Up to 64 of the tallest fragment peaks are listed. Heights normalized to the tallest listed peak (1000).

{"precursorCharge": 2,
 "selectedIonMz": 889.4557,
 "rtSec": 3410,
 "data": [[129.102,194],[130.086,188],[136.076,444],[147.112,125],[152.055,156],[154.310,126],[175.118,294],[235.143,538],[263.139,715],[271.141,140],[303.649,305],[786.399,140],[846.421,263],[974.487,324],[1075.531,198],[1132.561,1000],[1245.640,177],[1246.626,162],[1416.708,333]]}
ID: VYVGNLGTGAGK(cm)GELER
Confidence: medium
Other possibilities: none close
Interpreted peaks: Imm-Y (136.076); y1 (175.118); a2 (235.143); b2 (263.139); internal VGN (271.141); b8-H2O (786.399); y7 (846.421); y9 (974.487); y10 (1075.531); y11 (1132.561); y12 (1245.640); y14 (1416.708)

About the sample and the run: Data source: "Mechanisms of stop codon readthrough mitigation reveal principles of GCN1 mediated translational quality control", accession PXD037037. Species in the dataset: Caenorhabditis elegans and Homo sapiens. Digested with trypsin. Fragmentation was carried out by HCD, with Q Exactive HF as the instrument.